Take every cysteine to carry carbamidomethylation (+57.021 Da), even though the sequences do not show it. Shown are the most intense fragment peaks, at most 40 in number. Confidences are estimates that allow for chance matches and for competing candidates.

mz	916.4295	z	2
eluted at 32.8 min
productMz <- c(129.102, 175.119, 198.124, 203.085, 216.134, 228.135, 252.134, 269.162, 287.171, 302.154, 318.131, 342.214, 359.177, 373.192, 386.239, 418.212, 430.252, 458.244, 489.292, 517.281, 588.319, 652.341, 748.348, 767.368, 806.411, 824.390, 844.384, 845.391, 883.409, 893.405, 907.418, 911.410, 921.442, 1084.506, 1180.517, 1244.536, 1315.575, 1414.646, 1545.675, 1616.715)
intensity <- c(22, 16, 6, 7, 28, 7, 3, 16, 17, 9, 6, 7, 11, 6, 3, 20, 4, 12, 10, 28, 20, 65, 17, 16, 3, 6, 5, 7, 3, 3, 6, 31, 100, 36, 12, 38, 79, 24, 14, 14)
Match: SKAMVACYPGN[Deamidated]GTGYVR
Match confidence: 0.99
Molecular formula: C78H122N22O25S2
Theoretical neutral mass: 1830.8393 Da
Precursor error: +2.8 ppm
Bonds covered: 11 of 16
Source protein: Prolyl hydroxylase EGLN3 (EGLN3, Q9H6Z9)
Protein positions: 118-134
Neutral mass: 1830.844 Da
Order not fixed by the main ion series: S1-K2, G12-V16
Peaks accounted for: 921.442: y9, 1315.575: y12, 652.341: y6, 1244.536: y11, 1084.506: y10, 911.410: b8, 216.134: b2, 517.281: b5, 1414.646: y13, 588.319: b6, 418.212: b4, 287.171: b3, 748.348: b7, 269.162: b3-H2O, 767.368: y7, 175.119: y1, 1616.715: y15, 1545.675: y14, 1180.517: b11, 302.154: internal-AMV, 203.085: internal-AM, 907.418: parent-H2O²⁺, 824.390: y8, 373.192: internal-AMVA, 198.124: b2-H2O, 893.405: b8-H2O

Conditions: Biological source: Homo sapiens. HEK293T cells transfected with V5-tagged FIH, PHD3 or empty vector, treated with DMOG or untreated; anti-V5 immunoprecipitation, tryptic digestion, LC-MS/MS on Q Exactive (HCD), MaxQuant label-free quantification. Conditions of this sample: strain: HEK293T; medium: DMEM with 10% fetal calf serum and 2 mM glutamine; method: Q Exactive, HCD, label-free. Peptides were generated by digestion with trypsin. Fragmentation mode: HCD.